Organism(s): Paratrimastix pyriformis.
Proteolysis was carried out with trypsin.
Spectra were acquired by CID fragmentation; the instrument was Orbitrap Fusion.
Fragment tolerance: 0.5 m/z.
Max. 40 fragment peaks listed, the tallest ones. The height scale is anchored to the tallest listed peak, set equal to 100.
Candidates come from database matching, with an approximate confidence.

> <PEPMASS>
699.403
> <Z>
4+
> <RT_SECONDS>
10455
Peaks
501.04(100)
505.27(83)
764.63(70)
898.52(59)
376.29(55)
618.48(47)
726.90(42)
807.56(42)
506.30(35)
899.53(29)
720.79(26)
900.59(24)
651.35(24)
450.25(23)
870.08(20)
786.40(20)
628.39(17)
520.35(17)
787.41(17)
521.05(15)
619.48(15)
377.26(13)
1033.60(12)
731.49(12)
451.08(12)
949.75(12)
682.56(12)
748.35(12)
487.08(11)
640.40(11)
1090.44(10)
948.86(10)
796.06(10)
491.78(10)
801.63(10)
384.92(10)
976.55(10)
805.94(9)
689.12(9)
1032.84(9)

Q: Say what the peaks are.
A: [(505.27, "y2+"), (376.29, "y1+"), (618.48, "y3+"), (506.30, "y2+ 13C"), (651.35, "b11++"), (786.40, "b6+"), (628.39, "b4+"), (619.48, "y3+ 13C"), (377.26, "y1+ 13C"), (1033.60, "y17++"), (731.49, "y4+"), (748.35, "y11++"), (948.86, "y15++"), (805.94, "y12++")]

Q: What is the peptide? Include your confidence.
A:
1. [TMT6plex]-TALITGITGQDGSYLTELLLEK[TMT6plex] | 99%

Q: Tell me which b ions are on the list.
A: b4, b6 and b11.

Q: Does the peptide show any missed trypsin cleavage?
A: None.

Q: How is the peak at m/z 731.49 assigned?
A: The peak at m/z 731.49 is y4+: the last 4 residues (LLEK), charge 1+.

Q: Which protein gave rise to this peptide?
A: GDP-mannose 4,6-dehydratase (PAPYR_3351, A0ABQ8US38), residues 23 to 44.